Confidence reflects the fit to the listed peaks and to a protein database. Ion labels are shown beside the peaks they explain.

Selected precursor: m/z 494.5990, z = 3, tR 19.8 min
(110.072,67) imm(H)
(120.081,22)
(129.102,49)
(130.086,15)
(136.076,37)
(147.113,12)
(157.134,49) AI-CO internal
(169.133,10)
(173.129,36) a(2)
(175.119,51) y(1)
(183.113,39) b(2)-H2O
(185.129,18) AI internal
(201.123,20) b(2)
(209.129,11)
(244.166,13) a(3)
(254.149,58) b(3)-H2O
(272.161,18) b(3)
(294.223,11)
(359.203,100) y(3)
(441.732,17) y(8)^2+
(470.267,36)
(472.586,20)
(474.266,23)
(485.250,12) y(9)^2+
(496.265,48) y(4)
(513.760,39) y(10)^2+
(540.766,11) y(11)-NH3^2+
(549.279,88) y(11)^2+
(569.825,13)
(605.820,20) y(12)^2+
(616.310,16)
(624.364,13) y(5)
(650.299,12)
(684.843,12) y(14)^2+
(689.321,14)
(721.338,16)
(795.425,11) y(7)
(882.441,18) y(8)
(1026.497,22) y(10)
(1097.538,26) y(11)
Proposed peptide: LSAIAGSSGNKHPSR
Probability correct: 99%
Formula: C61H104N22O21 | Calculated mass: 1480.7746 Da | Intensity explained: 72% | Backbone bonds with an ion: 12 of 14 | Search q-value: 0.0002 | Protein match: Signal-induced proliferation-associated 1-like protein 3 (SIPA1L3, O60292) | Location: 1232-1246 | Protein's organism: Homo sapiens | Neutral mass: 1480.775 Da | Order taken from the database: G9-N10, P13-S14

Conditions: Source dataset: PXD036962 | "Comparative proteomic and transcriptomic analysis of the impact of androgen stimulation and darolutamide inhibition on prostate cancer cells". Organism of origin: Homo sapiens. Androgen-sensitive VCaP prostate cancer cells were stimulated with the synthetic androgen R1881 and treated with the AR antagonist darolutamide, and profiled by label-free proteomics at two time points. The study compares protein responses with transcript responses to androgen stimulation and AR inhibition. Sample conditions: strain: VCaP; material: prostate cancer cell line. Proteolytic enzyme: trypsin. Run on Q Exactive Plus, fragmented with HCD.